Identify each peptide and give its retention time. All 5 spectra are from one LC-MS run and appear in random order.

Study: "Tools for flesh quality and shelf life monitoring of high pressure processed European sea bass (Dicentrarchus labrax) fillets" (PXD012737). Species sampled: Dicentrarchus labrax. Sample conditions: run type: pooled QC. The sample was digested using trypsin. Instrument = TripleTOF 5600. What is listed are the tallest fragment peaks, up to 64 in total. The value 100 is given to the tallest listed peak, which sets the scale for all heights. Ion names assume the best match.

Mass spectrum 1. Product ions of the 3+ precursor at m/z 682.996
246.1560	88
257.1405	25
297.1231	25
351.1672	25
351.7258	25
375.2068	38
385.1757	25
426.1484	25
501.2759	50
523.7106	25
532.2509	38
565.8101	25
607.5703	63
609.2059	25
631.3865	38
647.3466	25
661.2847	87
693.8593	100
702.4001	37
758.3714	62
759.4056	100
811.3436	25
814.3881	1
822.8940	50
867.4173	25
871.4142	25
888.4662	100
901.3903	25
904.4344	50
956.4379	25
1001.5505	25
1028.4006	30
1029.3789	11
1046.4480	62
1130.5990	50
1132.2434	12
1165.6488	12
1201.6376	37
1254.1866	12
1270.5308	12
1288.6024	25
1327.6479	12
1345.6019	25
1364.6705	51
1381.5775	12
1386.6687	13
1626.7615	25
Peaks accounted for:
- y13++, 693.86
- y7, 759.41
- y8, 888.47
- y2, 246.16
- b5, 661.28
- y14++, 758.37
- b9, 1046.45
- y9++, 501.28
- y10, 1130.60
- y15++, 822.89
- y16++, 904.43
- a3, 375.21
- b4, 532.25
- y6, 702.40
- y11, 1201.64
- y8-NH3, 871.41
- y9, 1001.55
- b11, 1288.60
- b12, 1345.60
- y15-H2O, 1626.76
- y15-NH3++, 814.39
Leading candidate: [Gln->pyro-Glu]-QKYEEGQAELEGAQKEAR, firm, 99%
Recorded at 12.3 min

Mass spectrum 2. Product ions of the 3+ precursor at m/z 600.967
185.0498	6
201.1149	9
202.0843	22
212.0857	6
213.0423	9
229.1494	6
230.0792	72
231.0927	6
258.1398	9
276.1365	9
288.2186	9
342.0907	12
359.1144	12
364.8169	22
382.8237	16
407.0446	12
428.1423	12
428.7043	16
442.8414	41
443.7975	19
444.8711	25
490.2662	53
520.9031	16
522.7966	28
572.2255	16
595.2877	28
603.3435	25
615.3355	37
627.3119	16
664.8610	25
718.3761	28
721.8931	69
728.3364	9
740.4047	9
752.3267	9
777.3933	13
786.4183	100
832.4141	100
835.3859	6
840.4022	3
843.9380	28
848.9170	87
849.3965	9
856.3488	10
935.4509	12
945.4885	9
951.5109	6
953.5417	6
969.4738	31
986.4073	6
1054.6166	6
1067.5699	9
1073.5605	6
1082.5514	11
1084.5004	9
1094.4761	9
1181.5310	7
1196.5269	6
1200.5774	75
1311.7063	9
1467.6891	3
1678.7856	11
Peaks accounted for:
- y13++, 786.42
- y7, 832.41
- b2, 230.08
- y12++, 721.89
- y4, 490.27
- y10++, 615.34
- b8, 969.47
- y14++, 843.94
- prec-NH3+++, 595.29
- y6, 718.38
- y5, 603.34
- y11++, 664.86
- a2, 202.08
- b7++, 428.70
- b5, 572.23
- y13-H2O++, 777.39
- b3-NH3, 342.09
- b3, 359.11
- y2-NH3, 258.14
- b6, 728.34
- y8, 945.49
- y11-NH3, 1311.71
- b10-NH3, 1181.53
- y9, 1073.56
Leading candidate: NDENVRQLNDINTQK, firm, 99%
Recorded at 9.4 min

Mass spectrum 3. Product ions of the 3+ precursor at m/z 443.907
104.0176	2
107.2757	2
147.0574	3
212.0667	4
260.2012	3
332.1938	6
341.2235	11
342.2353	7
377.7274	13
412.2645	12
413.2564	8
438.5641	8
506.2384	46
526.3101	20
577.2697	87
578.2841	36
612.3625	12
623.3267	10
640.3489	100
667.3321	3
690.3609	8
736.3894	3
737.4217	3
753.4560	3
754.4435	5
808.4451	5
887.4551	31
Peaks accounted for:
- b6, 640.35
- y5, 577.27
- y4, 506.24
- b5, 526.31
- b4, 412.26
- b3, 341.22
- b6-NH3, 623.33
- y6, 690.36
- y3, 332.19
Leading candidate: RALANNLAC[Propionamide]QGK, firm, 99%
Recorded at 5.9 min

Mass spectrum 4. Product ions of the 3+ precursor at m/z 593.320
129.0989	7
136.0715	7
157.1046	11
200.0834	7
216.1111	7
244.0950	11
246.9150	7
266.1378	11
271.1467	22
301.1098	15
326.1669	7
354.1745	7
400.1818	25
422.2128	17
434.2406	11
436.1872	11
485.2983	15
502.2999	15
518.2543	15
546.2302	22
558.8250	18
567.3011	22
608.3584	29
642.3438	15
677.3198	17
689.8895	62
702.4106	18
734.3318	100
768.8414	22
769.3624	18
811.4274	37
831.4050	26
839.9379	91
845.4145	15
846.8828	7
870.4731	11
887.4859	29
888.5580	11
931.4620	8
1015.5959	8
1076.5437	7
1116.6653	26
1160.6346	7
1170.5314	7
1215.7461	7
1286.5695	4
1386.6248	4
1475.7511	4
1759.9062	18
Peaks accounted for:
- y15++, 839.94
- y12++, 689.89
- y14++, 811.43
- y8, 887.49
- y11++, 608.36
- b4, 400.18
- b5-NH3, 546.23
- y10++, 558.83
- y6, 702.41
- y4, 502.30
- int NE, 244.10
- y8-NH3, 870.47
- b9-NH3, 931.46
- y9, 1015.60
- b10, 1076.54
Leading candidate: VGNEYVTKGQTVQQVK, firm, 99%
Recorded at 8.5 min

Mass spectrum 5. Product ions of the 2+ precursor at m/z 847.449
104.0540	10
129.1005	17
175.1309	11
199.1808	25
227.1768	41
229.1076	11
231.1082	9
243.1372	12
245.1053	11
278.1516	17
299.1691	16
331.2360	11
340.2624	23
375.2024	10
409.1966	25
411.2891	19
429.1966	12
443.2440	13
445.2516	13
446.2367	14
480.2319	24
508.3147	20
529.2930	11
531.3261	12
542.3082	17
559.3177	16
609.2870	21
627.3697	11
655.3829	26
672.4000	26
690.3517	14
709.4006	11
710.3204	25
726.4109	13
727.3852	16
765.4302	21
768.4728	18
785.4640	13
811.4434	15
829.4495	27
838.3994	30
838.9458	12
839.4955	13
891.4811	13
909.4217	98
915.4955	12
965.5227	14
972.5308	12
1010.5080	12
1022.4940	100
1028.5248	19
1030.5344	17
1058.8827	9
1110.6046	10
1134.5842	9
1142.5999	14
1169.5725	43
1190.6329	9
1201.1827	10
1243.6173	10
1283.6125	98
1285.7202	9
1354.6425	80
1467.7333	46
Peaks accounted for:
- y9, 1022.49
- y8, 909.42
- y11, 1283.61
- y12, 1354.64
- y13, 1467.73
- y10, 1169.57
- b2, 227.18
- b6, 672.40
- b6-NH3, 655.38
- a2, 199.18
- y3, 409.20
- y6, 710.32
- y4, 480.23
- b3, 340.26
- b5-NH3, 508.31
- b4, 411.29
- b7-NH3, 768.47
- y1-H2O, 129.10
- y2, 278.15
- int LAN, 299.17
- int LANF, 446.24
- b8-NH3, 839.50
- prec-NH3++, 838.95
- int NFL, 375.20
- immonium M, 104.05
- b12, 1285.72
Leading candidate: ILLANFLAQTEAMMK, good, 90%
Recorded at 48.4 min